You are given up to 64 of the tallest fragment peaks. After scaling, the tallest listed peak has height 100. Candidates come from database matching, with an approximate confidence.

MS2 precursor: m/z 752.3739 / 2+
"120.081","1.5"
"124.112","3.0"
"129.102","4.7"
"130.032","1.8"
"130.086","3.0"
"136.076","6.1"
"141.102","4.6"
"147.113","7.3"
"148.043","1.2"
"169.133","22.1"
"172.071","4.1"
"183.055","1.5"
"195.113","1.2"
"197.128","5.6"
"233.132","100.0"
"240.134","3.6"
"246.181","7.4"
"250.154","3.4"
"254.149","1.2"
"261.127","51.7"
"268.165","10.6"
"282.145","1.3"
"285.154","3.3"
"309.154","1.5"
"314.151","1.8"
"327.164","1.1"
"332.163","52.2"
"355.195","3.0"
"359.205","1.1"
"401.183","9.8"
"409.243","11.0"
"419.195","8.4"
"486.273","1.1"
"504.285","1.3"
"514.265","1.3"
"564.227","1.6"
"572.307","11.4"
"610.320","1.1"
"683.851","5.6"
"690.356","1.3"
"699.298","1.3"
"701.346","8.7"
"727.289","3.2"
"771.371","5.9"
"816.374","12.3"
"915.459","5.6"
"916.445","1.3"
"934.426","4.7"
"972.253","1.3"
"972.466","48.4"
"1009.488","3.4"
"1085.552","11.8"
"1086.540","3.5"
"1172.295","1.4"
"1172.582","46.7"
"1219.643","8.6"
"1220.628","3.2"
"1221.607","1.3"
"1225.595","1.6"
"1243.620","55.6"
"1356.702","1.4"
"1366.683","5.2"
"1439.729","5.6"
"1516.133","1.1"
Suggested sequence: M[+15.9949]IASLGVDEYYVK (99%)
Calculated monoisotopic mass: 1502.7327 Da | Mass error: +0.4 ppm | Explained intensity: 79% | Bonds covered: 11 of 12 | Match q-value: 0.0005 | Observed mass: 1502.733 Da
What each peak is:
129.102	y1-H2O+
130.086	y1-NH3+
136.076	immonium Y
147.113	y1+
197.128	b2-CH4SO+
233.132	a2+
246.181	y2+
261.127	b2+
268.165	b3-CH4SO+
314.151	b3-H2O+
332.163	b3+
355.195	b4-CH4SO+
401.183	b4-H2O+
409.243	y3+
419.195	b4+
514.265	b5-H2O+
572.307	y4+
701.346	y5+
816.374	y6+
972.466	y8+
1085.552	y9+
1172.582	y10+
1243.620	y11+
1356.702	y12+

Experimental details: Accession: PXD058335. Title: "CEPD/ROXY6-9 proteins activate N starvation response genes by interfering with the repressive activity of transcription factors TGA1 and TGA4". Species: Arabidopsis thaliana. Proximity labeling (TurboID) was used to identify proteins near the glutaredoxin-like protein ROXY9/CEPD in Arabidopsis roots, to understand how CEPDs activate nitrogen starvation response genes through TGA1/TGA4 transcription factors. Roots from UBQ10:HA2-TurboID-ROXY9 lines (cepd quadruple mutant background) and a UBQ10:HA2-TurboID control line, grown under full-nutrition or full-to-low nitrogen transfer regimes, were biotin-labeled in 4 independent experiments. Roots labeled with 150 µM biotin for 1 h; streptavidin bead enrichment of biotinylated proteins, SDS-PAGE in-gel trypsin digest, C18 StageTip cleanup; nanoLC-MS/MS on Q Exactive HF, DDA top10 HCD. Sample conditions: strain: Col-0; material: root; treatment: biotin 150 µM, 1 h; extract: streptavidin pull-down of biotinylated proteins. The protease used was trypsin. Data acquired on Q Exactive HF. The peak lists were processed by MaxQuant, which moves fragments of known charge to their 1+ m/z.